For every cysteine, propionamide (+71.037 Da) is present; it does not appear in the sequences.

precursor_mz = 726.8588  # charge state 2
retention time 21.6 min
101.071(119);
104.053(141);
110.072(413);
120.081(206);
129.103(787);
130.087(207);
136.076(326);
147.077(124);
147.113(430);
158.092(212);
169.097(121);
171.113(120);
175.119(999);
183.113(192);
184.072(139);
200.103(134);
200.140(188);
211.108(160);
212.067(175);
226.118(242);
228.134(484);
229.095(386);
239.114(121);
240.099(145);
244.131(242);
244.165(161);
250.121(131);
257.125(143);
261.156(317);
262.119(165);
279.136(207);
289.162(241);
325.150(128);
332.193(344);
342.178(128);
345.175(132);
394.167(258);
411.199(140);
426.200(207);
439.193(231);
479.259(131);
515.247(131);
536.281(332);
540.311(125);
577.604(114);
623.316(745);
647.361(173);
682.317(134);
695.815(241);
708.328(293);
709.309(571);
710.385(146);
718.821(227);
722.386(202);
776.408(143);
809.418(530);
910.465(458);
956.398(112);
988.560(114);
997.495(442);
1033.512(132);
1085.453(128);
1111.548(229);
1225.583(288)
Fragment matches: 147.113 = y1+ +K, 261.156 = y2+ +N, 332.193 = y3+ +A, 479.259 = y4+ +F, 536.281 = y5+ +G, 623.316 = y6+ +S, 722.386 = y7+ +V, 809.418 = y8+ +S, 910.465 = y9+ +T, 997.495 = y10+ +S, 1111.548 = y11+ +N, 1225.583 = y12+ +N, 228.134 = b2+ +IN, 342.178 = b3+ +N, 129.103 = y1-H2O+, 130.087 = y1-NH3+, 244.131 = y2-NH3+, 211.108 = b2-NH3+, 325.150 = b3-NH3+, 439.193 = b4-NH3+, 200.140 = a2+, 229.095 = NN internal, 120.081 = immonium F
Best hit: INNNSTSVSGFANK
Est. probability: 0.99
Molecular formula: C60H97N19O23 | Calculated monoisotopic mass: 1451.7005 Da | Intensity explained: 48% | Measured neutral mass: 1451.703 Da | Order not shown by the fragments: I1-N2

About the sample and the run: Digested with trypsin. Instrument: Q Exactive.